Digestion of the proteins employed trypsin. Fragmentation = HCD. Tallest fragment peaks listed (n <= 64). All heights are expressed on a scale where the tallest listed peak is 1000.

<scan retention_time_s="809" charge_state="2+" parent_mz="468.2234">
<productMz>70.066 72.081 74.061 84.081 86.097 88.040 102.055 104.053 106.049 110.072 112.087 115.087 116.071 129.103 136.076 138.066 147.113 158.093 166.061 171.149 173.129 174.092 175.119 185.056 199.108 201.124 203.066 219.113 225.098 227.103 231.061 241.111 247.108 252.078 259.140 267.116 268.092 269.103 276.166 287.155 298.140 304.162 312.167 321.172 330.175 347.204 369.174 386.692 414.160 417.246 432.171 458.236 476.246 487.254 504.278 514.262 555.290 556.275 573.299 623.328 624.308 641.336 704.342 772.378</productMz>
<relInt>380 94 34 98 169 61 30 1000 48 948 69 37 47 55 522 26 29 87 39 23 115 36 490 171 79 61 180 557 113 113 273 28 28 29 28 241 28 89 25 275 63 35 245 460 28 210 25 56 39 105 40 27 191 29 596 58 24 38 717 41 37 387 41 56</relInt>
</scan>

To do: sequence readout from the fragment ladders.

The precursor appears at m/z 468.2234 with charge 2+; its neutral mass is 934.432 Da.

y ladder from the C-terminus, baseline water + proton = 19.018:
y1 175.119: +156.101 = R
y2 304.162: +129.043 = E
y3 417.246: +113.084 = L/I
y4 504.278: +87.032 = S
y5 641.336: +137.058 = H
y6 772.378: +131.042 = M
Mass difference, last y ion to MH+: 163.06 = Y

YMHSLER, calculated mass 934.433 Da, is the peptide that was matched. Note that the steps do not separate L from I.

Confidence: 0.99
Matched peaks: 86.10 is immonium L/I; 102.06 is immonium E; 104.05 is immonium M; 110.07 is immonium H; 112.09 is immonium R-NH3; 136.08 is immonium Y; 158.09 is y1-NH3; 173.13 is int SL-CO; 175.12 is y1; 201.12 is int SL; 225.10 is int HS; 267.12 is a2; 304.16 is y2; 312.17 is y5-H2O^2; 321.17 is y5^2; 386.69 is y6^2; 414.16 is b3-H2O; 417.25 is y3; 432.17 is b3; 487.25 is y4-NH3; 504.28 is y4; 623.33 is y5-H2O; 624.31 is y5-NH3; 641.34 is y5; 772.38 is y6